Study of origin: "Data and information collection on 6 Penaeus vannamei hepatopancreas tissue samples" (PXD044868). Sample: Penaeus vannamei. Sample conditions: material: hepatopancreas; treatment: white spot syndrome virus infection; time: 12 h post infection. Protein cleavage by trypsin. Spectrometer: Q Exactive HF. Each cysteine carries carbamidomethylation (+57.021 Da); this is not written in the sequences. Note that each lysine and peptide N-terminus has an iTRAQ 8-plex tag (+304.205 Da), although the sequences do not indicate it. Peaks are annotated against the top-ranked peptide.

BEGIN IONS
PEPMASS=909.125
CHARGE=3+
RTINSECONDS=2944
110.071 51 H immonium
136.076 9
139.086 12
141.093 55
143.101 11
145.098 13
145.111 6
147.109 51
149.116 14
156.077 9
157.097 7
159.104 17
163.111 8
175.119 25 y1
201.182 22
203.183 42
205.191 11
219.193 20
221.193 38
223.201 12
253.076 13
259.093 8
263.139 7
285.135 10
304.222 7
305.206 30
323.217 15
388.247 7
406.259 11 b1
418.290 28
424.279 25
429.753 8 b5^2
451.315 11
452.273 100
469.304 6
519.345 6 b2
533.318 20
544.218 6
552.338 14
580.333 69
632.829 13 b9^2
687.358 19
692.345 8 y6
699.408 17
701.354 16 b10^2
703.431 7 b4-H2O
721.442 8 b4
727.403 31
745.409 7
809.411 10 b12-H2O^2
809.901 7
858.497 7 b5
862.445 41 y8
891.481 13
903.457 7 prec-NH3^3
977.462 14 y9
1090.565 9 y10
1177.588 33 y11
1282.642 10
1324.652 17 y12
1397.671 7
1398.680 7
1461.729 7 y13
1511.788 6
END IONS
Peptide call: TITTHFGSDHFSIN(deam)GLMLSGER
Estimated confidence: secure, 99%
Alternative assignments: none found
Formula: C112[13C]7H185N32[15N]O38S; Matched intensity: 26%; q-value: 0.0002; Residues whose order the peaks leave open: F6-D9, G15-L16, M17-E21